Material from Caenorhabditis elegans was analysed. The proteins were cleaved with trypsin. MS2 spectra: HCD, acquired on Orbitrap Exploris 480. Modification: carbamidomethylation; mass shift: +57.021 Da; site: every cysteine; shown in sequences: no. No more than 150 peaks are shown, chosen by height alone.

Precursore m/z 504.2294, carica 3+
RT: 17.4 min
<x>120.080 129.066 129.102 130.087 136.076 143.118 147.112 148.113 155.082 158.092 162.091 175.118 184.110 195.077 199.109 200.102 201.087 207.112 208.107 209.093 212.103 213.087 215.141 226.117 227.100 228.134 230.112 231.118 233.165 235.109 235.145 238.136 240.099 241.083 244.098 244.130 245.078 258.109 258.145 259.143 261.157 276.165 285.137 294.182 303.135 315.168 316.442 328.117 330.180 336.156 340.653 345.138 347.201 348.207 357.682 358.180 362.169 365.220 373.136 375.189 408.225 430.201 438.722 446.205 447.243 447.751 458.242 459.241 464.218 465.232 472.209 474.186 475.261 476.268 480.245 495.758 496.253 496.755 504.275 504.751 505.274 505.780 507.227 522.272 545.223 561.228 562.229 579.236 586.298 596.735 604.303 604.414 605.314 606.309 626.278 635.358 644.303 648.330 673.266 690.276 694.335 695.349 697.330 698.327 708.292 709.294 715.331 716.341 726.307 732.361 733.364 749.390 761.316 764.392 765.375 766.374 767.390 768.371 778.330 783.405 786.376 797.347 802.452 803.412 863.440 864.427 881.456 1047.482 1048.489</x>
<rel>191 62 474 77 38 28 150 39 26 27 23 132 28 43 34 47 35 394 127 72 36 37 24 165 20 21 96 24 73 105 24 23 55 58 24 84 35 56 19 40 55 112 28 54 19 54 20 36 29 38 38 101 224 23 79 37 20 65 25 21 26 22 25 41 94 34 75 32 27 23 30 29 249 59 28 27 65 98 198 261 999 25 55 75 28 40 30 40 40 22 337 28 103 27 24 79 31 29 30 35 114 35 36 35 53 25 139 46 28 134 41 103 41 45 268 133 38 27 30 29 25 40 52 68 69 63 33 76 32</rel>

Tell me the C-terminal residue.
R, that is, arginine.

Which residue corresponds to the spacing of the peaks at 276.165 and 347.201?
The two peaks differ by 71.036; this matches alanine (A), residue mass 71.037.

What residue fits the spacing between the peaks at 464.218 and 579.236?
Delta = 115.018; match: aspartate (D) (residue mass 115.027).

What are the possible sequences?
SFTQDEAQEQATR
Assignment confidence: almost certain, 99%
Runners-up: n/a

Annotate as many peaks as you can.
- 207.11: a2
- 604.30: y5
- 475.26: y4
- 347.20: y3
- 120.08: F immonium
- 715.33: y6-17
- 732.36: y6
- 175.12: y1
- 276.17: y2
- 235.11: b2
- 345.14: int. TQD
- 357.68: y6-18(2+)
- 1047.48: y9
- 458.24: y4-17
- 803.41: y7
- 476.27: y4 13C
- 708.29: b6
- 716.34: y6-17 13C
- 446.21: b4-18
- 761.32: b7-18
- 733.36: y6 13C
- 586.30: y5-18
- 259.14: y2-17
- 579.24: b5
- 561.23: b5-18
- 336.16: b3
- 358.18: y6-18(2+) 13C
- 690.28: b6-18
- 459.24: y4-17 13C
- 1048.49: y9 13C
- 562.23: b5-18 13C
- 330.18: y3-17
- 464.22: b4
- 158.09: y1-17
- 786.38: y7-17
- 709.29: b6 13C
- 373.14: int. QDE
- 238.14: y4(2+)
- 348.21: y3 13C